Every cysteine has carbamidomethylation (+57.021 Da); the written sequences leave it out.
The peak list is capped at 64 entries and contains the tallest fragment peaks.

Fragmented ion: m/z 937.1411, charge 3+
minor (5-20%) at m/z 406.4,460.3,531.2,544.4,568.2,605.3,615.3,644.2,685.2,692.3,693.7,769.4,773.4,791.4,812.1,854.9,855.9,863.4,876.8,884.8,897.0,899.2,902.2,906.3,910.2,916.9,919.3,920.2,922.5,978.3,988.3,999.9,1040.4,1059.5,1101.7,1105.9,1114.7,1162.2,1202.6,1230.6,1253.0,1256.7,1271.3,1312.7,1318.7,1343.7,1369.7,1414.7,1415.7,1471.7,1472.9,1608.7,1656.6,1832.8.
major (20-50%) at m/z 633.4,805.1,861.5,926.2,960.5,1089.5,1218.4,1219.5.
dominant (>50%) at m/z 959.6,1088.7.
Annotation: y5+ 605.3 | y6+ 692.3 | y7+ 791.4 | y9+ 959.6 | y10+ 1088.7 | y19++ 1040.4 | y20++ 1089.5 | b6+ 633.4 | b11+ 1218.4 | b14++ 769.4 | b15+ 1608.7 | b15++ 805.1 | b16++ 861.5 | b17++ 926.2 | b20++ 1059.5 | b24++ 1253.0 | y4-NH3+ 531.2 | y7-H2O+ 773.4 | y13-NH3+ 1312.7 | b6-H2O+ 615.3 | b17-H2O+ 1832.8 | y9+ 13C 960.5 | b11+ 13C 1219.5
Assignment: VATFTLPDLPYDFGALEPAVSGEIMR (confidence 0.90)
Molecular formula: C129H197N29O39S
Error: -1.0 ppm
Bond coverage: 11 of 25
Observed mass: 2808.401 Da
Peptide ends: one end was not made by the enzyme

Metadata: Cleaved with trypsin. Method used for fragmentation: CID. MS2 resolution: low (0.5 m/z tolerance).